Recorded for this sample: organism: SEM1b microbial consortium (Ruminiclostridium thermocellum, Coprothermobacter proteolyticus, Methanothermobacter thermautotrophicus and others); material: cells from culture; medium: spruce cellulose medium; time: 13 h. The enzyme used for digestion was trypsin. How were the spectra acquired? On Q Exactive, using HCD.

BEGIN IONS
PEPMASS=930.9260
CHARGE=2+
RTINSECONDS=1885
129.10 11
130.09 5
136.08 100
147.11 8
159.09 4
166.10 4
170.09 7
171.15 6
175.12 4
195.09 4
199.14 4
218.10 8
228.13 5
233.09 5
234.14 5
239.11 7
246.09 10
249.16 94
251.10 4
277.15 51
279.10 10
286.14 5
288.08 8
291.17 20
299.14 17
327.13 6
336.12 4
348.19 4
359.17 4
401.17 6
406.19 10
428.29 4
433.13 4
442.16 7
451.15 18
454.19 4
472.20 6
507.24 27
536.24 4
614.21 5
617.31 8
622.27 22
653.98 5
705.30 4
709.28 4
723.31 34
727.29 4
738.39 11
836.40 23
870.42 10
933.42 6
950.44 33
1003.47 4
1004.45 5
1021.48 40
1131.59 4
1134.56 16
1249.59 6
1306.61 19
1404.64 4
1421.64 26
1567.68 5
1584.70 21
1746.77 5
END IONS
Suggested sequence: IYYN[Deamidated]GDLANLTDTDGSK
Reliability: secure, 99%
PTMs: deamidation on N4; Formula: C80H121N19O32; Mass error: -2.7 ppm; Share of listed intensity explained: 83%; Backbone bonds with an ion: 15 of 16; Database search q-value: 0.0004; Protein's organism: Acetivibrio thermocellus; Measured neutral mass: 1859.837 Da
Peak assignments:
mz,ion
129.10,y1-H2O
130.09,y1-NH3
136.08,Imm-Y
147.11,y1
228.13,int(NL)
234.14,y2
249.16,a2
251.10,int(YN[Deamidated]-CO)
277.15,b2
279.10,int(YN[Deamidated])
286.14,int(GDL)
288.08,int(N[Deamidated]GD)
291.17,y3
299.14,int(YY-CO)
327.13,int(YY)
336.12,int(YN[Deamidated]G)
401.17,int(N[Deamidated]GDL)
406.19,y4
442.16,int(YYN[Deamidated])
451.15,int(YN[Deamidated]GD)
507.24,y5
622.27,y6
705.30,y7-H2O
709.28,b6-H2O
723.31,y7
727.29,b6
836.40,y8
933.42,y9-NH3
950.44,y9
1003.47,y10-H2O
1004.45,y10-NH3
1021.48,y10
1134.56,y11
1249.59,y12
1306.61,y13
1421.64,y14
1567.68,y15-NH3
1584.70,y15